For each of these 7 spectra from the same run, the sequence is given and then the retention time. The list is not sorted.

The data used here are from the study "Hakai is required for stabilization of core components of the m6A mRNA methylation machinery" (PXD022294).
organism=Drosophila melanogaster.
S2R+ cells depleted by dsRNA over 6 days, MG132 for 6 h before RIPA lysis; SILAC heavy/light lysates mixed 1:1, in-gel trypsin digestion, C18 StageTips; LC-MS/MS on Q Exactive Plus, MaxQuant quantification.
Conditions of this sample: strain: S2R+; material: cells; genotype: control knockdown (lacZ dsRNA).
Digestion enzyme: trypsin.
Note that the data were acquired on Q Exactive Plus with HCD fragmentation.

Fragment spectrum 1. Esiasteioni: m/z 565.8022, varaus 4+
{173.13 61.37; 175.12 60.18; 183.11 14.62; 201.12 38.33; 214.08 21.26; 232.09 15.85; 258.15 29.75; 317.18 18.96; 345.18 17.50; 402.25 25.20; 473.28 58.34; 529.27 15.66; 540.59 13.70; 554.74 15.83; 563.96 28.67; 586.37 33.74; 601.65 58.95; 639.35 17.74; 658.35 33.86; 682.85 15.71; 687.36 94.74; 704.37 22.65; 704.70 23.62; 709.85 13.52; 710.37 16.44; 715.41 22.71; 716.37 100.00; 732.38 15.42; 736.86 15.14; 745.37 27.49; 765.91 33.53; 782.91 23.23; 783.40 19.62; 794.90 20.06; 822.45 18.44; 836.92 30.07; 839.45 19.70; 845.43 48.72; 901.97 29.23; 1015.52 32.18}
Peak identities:
m/z 175.12: y(1)
m/z 529.27: y(7)²⁺
m/z 709.85: y(10)²⁺
m/z 745.37: y(11)²⁺
m/z 794.90: y(12)²⁺
m/z 845.43: y(13)²⁺
m/z 563.96: y(13)³⁺
m/z 901.97: y(14)²⁺
m/z 601.65: y(14)³⁺
m/z 639.35: y(15)³⁺
m/z 658.35: y(16)³⁺
m/z 687.36: y(17)³⁺
m/z 716.37: y(18)³⁺
m/z 201.12: b(2)
m/z 345.18: b(4)
m/z 736.86: y(11)-NH3²⁺
m/z 836.92: y(13)-NH3²⁺
m/z 183.11: b(2)-H2O
m/z 173.13: a(2)
m/z 317.18: a(4)
m/z 214.08: int. SSG-H2O
m/z 232.09: int. SSG
m/z 258.15: int. SGL
Rank 1: ISSGLLTVAVFDREVNC(nem)RR
Estimated confidence: 99%
Alternative assignments: none
RT (min): 174.2

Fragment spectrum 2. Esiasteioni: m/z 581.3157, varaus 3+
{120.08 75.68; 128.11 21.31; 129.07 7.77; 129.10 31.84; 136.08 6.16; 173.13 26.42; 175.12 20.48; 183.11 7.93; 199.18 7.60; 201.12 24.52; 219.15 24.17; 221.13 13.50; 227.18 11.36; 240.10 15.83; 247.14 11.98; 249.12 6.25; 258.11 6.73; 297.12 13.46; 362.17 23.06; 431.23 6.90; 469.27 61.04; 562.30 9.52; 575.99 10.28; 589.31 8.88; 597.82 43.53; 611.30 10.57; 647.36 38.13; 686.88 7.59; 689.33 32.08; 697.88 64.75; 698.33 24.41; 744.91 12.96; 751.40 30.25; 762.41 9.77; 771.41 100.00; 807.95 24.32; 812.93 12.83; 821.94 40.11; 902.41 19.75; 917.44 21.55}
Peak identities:
m/z 175.12: y(1)
m/z 469.27: y(7)²⁺
m/z 562.30: y(9)²⁺
m/z 597.82: y(10)²⁺
m/z 647.36: y(11)²⁺
m/z 697.88: y(12)²⁺
m/z 771.41: y(13)²⁺
m/z 821.94: y(14)²⁺
m/z 201.12: b(2)
m/z 589.31: y(10)-NH3²⁺
m/z 762.41: y(13)-H2O²⁺
m/z 812.93: y(14)-H2O²⁺
m/z 183.11: b(2)-H2O
m/z 431.23: b(4)-H2O
m/z 173.13: a(2)
m/z 221.13: int. TF-CO
m/z 249.12: int. TF
m/z 258.11: int. AAD
m/z 120.08: F immonium
Rank 1: VTFTVAADHLENRLR
Estimated confidence: 99%
Alternative assignments: none
RT (min): 121.1

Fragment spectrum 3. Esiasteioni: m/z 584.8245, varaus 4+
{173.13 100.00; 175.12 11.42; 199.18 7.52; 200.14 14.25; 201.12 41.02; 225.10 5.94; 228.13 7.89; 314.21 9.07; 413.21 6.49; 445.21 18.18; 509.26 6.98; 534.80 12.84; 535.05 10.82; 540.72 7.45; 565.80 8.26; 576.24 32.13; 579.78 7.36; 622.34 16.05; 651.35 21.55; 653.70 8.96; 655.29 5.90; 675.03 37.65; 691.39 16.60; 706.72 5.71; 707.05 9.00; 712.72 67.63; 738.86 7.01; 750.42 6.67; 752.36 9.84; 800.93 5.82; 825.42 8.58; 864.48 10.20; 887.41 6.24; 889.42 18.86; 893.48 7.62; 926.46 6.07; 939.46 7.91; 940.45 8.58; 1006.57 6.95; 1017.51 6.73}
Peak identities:
m/z 175.12: y(1)
m/z 752.36: y(6)
m/z 889.42: y(7)
m/z 445.21: y(7)²⁺
m/z 1017.51: y(8)
m/z 509.26: y(8)²⁺
m/z 565.80: y(9)²⁺
m/z 622.34: y(10)²⁺
m/z 864.48: y(14)²⁺
m/z 651.35: y(16)³⁺
m/z 675.03: y(17)³⁺
m/z 712.72: y(18)³⁺
m/z 534.80: y(18)⁴⁺
m/z 750.42: y(19)³⁺
m/z 201.12: b(2)
m/z 314.21: b(3)
m/z 825.42: y(7)-CH4SO
m/z 413.21: y(7)-CH4SO²⁺
m/z 173.13: a(2)
m/z 200.14: int. NL-CO
m/z 225.10: int. SH
m/z 228.13: int. NL
m/z 535.05: y(18)⁴⁺ iso1
Rank 1: SLLASHKENLIIKHDLM(ox)TTR
Estimated confidence: 99%
Alternative assignments: none
RT (min): 93.5

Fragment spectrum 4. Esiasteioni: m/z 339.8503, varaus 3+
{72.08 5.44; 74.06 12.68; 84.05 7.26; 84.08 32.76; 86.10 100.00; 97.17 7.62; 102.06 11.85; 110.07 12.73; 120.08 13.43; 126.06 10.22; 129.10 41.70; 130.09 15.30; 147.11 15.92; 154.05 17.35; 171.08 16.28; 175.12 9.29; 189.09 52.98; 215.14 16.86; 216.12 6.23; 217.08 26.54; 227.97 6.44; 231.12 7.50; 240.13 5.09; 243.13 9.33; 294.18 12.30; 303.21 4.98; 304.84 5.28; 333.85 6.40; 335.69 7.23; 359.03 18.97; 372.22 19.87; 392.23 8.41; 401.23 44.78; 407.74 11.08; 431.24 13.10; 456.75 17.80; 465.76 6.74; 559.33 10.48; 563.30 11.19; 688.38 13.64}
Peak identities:
m/z 147.11: y(1)
m/z 74.06: y(1)²⁺
m/z 294.18: y(2)
m/z 431.24: y(3)
m/z 216.12: y(3)²⁺
m/z 559.33: y(4)
m/z 688.38: y(5)
m/z 401.23: y(6)²⁺
m/z 465.76: y(7)²⁺
m/z 217.08: b(2)
m/z 129.10: y(1)-H2O
m/z 130.09: y(1)-NH3
m/z 335.69: y(5)-H2O²⁺
m/z 392.23: y(6)-H2O²⁺
m/z 456.75: y(7)-H2O²⁺
m/z 189.09: a(2)
m/z 333.85: precursor-H2O³⁺
m/z 215.14: int. EI-CO
m/z 243.13: int. EI
m/z 84.05: E-H2O immonium
m/z 84.08: K-NH3 immonium
m/z 86.10: L/I immonium
m/z 102.06: E immonium
m/z 110.07: H immonium
m/z 120.08: F immonium
Rank 1: SEIEKHFK
Estimated confidence: 99%
Alternative assignments: none
RT (min): 25.5

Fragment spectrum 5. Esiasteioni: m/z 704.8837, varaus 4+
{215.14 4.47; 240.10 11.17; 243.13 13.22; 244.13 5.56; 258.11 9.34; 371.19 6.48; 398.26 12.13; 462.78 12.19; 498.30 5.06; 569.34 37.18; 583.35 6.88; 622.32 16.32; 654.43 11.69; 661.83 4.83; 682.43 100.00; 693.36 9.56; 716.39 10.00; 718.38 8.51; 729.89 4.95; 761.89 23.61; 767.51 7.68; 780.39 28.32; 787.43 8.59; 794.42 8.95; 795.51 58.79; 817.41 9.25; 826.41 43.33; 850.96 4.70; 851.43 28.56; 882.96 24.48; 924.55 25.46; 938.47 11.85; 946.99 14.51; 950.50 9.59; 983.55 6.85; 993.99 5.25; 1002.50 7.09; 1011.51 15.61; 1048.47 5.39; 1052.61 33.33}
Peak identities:
m/z 622.32: y(5)
m/z 693.36: y(6)
m/z 780.39: y(7)
m/z 851.43: y(8)
m/z 950.50: y(9)
m/z 661.83: y(12)²⁺
m/z 718.38: y(13)²⁺
m/z 761.89: y(14)²⁺
m/z 826.41: y(15)²⁺
m/z 882.96: y(16)²⁺
m/z 946.99: y(17)²⁺
m/z 1011.51: y(18)²⁺
m/z 498.30: b(4)
m/z 569.34: b(5)
m/z 682.43: b(6)
m/z 795.51: b(7)
m/z 398.26: b(7)²⁺
m/z 924.55: b(8)
m/z 462.78: b(8)²⁺
m/z 1052.61: b(9)
m/z 583.35: b(10)²⁺
m/z 983.55: b(17)²⁺
m/z 716.39: y(7)-CH4SO
m/z 787.43: y(8)-CH4SO
m/z 729.89: y(14)-CH4SO²⁺
m/z 794.42: y(15)-CH4SO²⁺
m/z 817.41: y(15)-H2O²⁺
m/z 850.96: y(16)-CH4SO²⁺
m/z 938.47: y(17)-NH3²⁺
m/z 1002.50: y(18)-H2O²⁺
m/z 654.43: a(6)
m/z 767.51: a(7)
m/z 215.14: int. EL-CO
m/z 240.10: int. EQ-H2O
m/z 243.13: int. EL
m/z 244.13: int. DK
m/z 258.11: int. EQ
m/z 371.19: int. IEQ
Rank 1: RVELALIEQLESLEDKVASASM(ox)QLK
Estimated confidence: 99%
Alternative assignments: none
RT (min): 214.1

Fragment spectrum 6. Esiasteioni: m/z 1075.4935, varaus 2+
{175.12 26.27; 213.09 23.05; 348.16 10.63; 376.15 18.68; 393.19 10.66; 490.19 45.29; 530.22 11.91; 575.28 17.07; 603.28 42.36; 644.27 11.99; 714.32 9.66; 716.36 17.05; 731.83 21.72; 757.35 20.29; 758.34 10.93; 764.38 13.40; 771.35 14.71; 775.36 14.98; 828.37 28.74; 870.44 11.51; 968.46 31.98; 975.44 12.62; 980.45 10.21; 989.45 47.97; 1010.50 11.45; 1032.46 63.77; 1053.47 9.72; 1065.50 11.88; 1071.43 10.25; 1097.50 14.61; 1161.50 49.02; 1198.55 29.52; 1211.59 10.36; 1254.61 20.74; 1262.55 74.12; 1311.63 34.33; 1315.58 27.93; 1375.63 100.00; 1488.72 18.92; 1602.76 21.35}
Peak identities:
m/z 175.12: y(1)
m/z 393.19: y(3)
m/z 714.32: y(6)
m/z 771.35: y(7)
m/z 828.37: y(8)
m/z 975.44: y(9)
m/z 1032.46: y(10)
m/z 1161.50: y(11)
m/z 1262.55: y(12)
m/z 1375.63: y(13)
m/z 1488.72: y(14)
m/z 1602.76: y(15)
m/z 989.45: y(18)²⁺
m/z 775.36: b(7)
m/z 968.46: y(10)-CH4SO
m/z 1097.50: y(11)-CH4SO
m/z 1198.55: y(12)-CH4SO
m/z 1311.63: y(13)-CH4SO
m/z 980.45: y(18)-H2O²⁺
m/z 530.22: b(5)-H2O
m/z 644.27: b(6)-H2O
m/z 757.35: b(7)-H2O
m/z 758.34: b(7)-NH3
m/z 870.44: b(8)-H2O
m/z 213.09: int. PD
m/z 376.15: int. PDY
m/z 490.19: int. PDYN
m/z 603.28: int. PDYNI
m/z 716.36: int. PDYNIL
Rank 1: TAPDYNILTEGFGGSSFAM(ox)R
Estimated confidence: 99%
Alternative assignments: none
RT (min): 188.2

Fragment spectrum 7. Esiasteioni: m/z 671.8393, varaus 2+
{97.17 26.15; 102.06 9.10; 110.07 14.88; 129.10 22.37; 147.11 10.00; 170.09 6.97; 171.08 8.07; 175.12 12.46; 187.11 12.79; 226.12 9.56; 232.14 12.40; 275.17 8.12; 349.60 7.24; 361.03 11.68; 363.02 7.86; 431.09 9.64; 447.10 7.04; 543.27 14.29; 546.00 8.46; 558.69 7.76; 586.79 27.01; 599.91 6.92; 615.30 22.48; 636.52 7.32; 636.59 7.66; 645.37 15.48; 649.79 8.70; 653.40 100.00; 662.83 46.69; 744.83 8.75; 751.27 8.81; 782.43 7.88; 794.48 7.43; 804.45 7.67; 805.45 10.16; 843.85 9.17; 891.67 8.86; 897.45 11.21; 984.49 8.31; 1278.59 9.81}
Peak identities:
m/z 175.12: y(1)
m/z 232.14: y(2)
m/z 645.37: y(6)
m/z 782.43: y(7)
m/z 897.45: y(8)
m/z 984.49: y(9)
m/z 543.27: y(10)²⁺
m/z 586.79: y(11)²⁺
m/z 615.30: y(12)²⁺
m/z 662.83: precursor-H2O²⁺
m/z 110.07: H immonium
Rank 1: IGSTSDHSVNIGR
Estimated confidence: 99%
Alternative assignments: none
RT (min): 53.4